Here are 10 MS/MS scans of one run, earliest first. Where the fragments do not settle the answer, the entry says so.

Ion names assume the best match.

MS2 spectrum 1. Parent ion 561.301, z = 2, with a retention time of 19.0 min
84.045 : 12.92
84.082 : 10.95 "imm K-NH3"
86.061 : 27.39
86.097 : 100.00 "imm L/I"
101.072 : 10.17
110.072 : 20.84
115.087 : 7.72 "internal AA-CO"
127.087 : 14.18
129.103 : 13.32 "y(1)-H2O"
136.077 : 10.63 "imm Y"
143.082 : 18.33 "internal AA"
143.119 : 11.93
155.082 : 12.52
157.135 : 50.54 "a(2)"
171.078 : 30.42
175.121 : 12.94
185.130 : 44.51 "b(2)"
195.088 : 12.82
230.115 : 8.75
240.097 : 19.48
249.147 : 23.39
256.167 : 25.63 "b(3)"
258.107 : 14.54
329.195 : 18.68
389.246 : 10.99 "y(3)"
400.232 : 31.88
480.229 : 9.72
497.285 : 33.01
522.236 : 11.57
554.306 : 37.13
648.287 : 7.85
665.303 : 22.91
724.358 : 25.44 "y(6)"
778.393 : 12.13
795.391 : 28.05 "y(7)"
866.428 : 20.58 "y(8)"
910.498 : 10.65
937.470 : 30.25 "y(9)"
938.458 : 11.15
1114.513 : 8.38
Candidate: ALAAAGYDVE(+14.02)K (confidence 65%); or ALAAAGYDVEK(+14.02) (confidence 20%); or something else (confidence 15%)
Localization is not certain.

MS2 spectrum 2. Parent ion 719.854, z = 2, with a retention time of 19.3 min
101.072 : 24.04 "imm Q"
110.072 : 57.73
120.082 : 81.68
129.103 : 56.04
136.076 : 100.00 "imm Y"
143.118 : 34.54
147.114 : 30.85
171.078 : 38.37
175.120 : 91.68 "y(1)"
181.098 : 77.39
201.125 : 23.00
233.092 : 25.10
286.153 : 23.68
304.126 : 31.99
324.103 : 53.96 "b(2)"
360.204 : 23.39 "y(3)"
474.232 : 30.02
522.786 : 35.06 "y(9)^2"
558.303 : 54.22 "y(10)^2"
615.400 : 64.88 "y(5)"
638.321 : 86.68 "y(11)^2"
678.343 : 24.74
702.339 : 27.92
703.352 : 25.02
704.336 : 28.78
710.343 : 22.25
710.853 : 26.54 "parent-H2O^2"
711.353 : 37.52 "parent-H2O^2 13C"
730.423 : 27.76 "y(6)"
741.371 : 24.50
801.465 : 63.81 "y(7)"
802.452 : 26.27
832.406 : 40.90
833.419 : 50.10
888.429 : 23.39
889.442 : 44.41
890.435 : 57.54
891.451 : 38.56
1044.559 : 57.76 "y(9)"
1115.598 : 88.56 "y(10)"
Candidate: YC(+57.02)AGWADK(+14.02)IQGR (confidence 85%); or something else (confidence 15%)
Monoisotopic mass: 1437.6823 Da | Intensity explained: 47% | Order taken from the database: G4-W5, K8-I9, Q10-G11

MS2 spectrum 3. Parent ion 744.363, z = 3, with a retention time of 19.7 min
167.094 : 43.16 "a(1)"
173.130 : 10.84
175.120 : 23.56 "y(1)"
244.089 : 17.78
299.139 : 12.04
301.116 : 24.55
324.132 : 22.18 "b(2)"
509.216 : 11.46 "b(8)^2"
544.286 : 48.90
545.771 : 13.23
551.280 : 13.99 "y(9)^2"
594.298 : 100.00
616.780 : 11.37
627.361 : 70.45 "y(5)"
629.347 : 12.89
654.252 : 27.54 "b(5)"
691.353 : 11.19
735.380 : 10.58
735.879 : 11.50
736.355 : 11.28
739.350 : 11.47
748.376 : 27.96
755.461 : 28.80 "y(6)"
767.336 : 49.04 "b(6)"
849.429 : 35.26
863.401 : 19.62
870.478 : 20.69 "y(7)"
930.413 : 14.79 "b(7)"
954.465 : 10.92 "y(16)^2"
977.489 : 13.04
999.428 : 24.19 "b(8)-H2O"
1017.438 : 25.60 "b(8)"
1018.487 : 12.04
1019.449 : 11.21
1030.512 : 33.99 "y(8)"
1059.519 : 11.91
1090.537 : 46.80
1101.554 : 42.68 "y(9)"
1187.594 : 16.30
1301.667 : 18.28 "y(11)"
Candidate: H(+57.02)ESENLYSIAC(+57.02)DKPQQVR (confidence 60%); or HE(+57.02)SENLYSIAC(+57.02)DKPQQVR (confidence 10%); or (+57.02)-HESENLYSIAC(+57.02)DKPQQVR (confidence 5%); or something else (confidence 25%)
Localization is not certain.

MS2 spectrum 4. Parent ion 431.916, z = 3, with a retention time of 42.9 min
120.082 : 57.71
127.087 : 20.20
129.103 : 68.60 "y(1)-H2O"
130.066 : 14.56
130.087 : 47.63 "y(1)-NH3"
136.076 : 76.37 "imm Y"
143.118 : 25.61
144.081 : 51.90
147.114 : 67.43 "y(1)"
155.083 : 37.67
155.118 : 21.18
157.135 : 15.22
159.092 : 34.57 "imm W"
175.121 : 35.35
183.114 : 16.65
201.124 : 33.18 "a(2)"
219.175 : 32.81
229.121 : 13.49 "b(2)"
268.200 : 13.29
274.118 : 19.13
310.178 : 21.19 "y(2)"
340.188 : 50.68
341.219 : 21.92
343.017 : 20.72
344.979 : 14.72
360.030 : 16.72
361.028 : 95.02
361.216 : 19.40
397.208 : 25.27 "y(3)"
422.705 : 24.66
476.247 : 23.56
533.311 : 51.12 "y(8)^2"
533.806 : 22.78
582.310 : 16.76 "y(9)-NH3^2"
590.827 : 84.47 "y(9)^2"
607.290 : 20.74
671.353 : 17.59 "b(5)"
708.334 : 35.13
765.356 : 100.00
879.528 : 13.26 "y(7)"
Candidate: IDWNK(+14.02)ILSYK (confidence 85%); or something else (confidence 15%)
Monoisotopic mass: 1292.7129 Da | Intensity explained: 41% | Order taken from the database: N4-K5

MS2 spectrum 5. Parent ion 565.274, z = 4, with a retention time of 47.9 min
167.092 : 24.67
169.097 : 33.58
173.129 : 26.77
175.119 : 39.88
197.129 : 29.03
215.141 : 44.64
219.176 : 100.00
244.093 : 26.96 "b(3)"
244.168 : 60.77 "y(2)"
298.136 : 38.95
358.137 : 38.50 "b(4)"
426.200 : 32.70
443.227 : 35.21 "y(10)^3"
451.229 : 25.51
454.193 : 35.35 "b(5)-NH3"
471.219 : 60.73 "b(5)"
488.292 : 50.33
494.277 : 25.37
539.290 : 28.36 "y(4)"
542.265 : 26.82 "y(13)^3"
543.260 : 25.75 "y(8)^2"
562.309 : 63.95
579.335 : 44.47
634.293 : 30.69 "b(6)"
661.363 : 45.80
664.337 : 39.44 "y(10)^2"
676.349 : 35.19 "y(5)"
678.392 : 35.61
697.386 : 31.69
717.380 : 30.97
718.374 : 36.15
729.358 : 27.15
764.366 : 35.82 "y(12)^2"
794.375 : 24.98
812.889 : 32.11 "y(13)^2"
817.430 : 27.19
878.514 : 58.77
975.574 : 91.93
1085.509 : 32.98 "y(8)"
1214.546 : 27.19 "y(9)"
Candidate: GGENIYPAELEDFFHTH(+57.02)PK (confidence 65%); or GGENIYPAELEDFFH(+57.02)THPK (confidence 5%); or something else (confidence 30%)
Localization is not certain.

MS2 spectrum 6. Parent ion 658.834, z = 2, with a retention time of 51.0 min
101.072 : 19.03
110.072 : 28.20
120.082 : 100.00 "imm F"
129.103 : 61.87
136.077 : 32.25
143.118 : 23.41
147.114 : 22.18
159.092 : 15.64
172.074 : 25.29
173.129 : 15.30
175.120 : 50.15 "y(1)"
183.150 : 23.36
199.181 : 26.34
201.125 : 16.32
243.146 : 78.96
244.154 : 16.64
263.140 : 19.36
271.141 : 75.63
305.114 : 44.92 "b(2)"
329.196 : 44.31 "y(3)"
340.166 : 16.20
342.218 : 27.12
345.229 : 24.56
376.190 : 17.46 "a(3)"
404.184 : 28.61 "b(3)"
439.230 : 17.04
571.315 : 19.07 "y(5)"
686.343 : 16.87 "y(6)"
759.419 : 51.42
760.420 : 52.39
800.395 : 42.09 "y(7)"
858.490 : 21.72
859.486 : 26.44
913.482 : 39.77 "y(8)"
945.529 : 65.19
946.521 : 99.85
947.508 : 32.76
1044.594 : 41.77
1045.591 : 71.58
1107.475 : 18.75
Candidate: (+27.99)-EFVLNDELPGR (confidence 85%); or something else (confidence 15%)
Monoisotopic mass: 1315.6408 Da | Intensity explained: 27% | Order taken from the database: E1-F2, E7-L8, P9-G10

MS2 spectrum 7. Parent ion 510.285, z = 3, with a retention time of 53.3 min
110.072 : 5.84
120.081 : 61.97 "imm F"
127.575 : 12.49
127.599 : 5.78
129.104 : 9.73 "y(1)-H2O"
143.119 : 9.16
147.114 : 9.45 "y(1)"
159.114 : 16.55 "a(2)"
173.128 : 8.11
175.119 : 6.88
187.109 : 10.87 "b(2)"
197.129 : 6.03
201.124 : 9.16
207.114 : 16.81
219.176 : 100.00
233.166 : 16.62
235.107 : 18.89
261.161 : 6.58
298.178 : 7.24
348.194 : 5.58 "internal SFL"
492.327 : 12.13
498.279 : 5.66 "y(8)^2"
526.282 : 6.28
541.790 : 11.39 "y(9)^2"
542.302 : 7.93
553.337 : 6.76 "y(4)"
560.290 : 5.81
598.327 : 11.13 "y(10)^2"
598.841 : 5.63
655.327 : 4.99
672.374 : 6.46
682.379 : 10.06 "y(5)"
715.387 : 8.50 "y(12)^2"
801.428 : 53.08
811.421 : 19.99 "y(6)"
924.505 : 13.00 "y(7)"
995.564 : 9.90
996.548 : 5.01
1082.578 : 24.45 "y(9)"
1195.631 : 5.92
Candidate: VSFLSALEEYTK(+14.02)K (confidence 85%); or something else (confidence 15%)
Monoisotopic mass: 1527.8185 Da | Intensity explained: 39% | Order taken from the database: Y10-K12

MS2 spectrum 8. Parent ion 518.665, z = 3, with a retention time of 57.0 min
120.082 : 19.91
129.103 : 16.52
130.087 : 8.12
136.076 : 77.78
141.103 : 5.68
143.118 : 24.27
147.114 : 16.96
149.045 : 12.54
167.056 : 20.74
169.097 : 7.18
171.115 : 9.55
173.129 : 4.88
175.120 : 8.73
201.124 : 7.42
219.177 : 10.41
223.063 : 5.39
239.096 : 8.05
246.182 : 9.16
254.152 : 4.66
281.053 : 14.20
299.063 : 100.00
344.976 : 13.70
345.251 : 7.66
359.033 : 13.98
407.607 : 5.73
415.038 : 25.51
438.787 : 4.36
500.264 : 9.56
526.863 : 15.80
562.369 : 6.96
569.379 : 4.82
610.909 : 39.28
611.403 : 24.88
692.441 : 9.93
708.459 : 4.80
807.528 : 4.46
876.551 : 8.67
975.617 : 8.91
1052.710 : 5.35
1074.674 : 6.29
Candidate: unknown

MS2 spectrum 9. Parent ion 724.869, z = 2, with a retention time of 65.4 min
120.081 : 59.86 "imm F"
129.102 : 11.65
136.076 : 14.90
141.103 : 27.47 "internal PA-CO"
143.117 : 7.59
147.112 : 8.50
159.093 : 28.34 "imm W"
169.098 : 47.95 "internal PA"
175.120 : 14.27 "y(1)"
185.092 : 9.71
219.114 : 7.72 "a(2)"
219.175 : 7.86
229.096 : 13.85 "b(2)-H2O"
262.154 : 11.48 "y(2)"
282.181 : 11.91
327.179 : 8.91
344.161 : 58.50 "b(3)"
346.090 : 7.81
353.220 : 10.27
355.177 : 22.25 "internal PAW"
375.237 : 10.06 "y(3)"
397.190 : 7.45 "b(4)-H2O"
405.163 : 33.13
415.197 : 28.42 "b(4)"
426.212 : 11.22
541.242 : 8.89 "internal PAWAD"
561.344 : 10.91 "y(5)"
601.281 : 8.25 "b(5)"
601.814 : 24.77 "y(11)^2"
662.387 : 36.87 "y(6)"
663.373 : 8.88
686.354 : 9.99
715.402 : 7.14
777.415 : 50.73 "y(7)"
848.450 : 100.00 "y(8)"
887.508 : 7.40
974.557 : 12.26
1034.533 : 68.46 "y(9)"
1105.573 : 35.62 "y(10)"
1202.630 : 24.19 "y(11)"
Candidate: (+27.99)-AFPAWADTSVLSR (confidence 90%)
Monoisotopic mass: 1447.7096 Da | Intensity explained: 79% | Order taken from the database: A1-F2, S9-V10

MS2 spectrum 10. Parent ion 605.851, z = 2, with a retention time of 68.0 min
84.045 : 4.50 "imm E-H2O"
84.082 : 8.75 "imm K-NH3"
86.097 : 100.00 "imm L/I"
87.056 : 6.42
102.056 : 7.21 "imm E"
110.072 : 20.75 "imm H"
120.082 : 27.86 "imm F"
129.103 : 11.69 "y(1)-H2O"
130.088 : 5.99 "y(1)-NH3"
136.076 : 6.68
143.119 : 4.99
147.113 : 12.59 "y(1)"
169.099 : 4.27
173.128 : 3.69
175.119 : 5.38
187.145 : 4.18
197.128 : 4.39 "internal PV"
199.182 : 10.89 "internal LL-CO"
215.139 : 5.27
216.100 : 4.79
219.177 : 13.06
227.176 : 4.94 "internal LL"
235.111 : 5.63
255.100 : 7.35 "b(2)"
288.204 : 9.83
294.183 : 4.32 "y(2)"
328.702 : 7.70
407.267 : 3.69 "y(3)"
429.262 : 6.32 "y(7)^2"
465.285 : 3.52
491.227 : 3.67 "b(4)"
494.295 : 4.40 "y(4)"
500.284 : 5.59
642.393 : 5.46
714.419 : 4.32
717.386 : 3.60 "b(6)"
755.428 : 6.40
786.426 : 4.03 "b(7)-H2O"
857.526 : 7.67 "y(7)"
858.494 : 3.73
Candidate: (+27.99)-EPVHLLSLFK (confidence 85%); or something else (confidence 15%)
Monoisotopic mass: 1209.6758 Da | Intensity explained: 70% | Order taken from the database: E1-P2

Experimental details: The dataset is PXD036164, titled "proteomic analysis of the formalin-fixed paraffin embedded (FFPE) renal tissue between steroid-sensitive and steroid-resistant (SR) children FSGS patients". Sample species: Homo sapiens. The sample: material: kidney biopsy, formalin-fixed paraffin-embedded; clinical group: focal segmental glomerulosclerosis (children). The proteins were cleaved with trypsin. Fragment spectra were generated by HCD and measured on Q Exactive HF.